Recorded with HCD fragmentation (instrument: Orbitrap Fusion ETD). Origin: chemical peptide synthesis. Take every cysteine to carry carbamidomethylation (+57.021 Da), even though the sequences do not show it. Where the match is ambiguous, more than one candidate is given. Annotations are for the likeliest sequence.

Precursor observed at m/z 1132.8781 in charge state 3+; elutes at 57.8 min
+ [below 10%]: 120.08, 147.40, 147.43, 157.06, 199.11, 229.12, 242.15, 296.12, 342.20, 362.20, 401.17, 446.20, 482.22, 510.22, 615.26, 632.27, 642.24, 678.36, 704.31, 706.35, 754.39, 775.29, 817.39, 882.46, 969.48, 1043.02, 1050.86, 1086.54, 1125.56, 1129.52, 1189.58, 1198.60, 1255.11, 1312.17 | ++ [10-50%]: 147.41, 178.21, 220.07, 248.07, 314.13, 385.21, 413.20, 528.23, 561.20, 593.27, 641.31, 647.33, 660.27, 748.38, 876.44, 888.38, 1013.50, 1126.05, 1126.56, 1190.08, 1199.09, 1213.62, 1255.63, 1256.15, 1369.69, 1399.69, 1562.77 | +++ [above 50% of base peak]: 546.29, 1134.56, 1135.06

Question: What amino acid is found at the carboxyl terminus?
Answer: K, lysine.

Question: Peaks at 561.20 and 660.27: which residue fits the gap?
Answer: The gap equals 99.07 and corresponds to valine (V), which has a residue mass of 99.07.

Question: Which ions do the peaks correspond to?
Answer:
  1135.06 y19²⁺ M+1
  546.29 y5
  1134.56 y19²⁺
  528.23 internal-PTDVD
  314.13 internal-PTD
  1190.08 y20-NH3²⁺
  1013.50 y9
  1126.56 y19-NH3²⁺ M+1
  1213.62 y11
  413.20 internal-PTDV
  220.07 a2
  1399.69 y12
  641.31 internal-PTDVDI
  876.44 y8
  647.33 y6
  561.20 b5
  1199.09 y20²⁺ M+1
  248.07 b2
  888.38 b8
  660.27 b6
  1562.77 y13
  593.27 internal-PSFNF
  748.38 y7
  1126.05 y19-NH3²⁺
  296.12 internal-PTD-H2O
  775.29 b7
  446.20 internal-PSFN
  1189.58 y20-H2O²⁺
  342.20 internal-DIL
  706.35 internal-PSFNFL
  242.15 internal-LQ
  401.17 internal-SPTD
  199.11 internal-PT
  362.20 y3
  229.12 internal-DI
  1198.60 y20²⁺
  1125.56 y19-H2O²⁺
  642.24 b6-H2O
  120.08 immonium F
  632.27 a6
  1129.52 b10

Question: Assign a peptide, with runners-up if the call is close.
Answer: CSPTDVDILQPSFNFLYWSLHQTTPSSQK (confidence 0.99)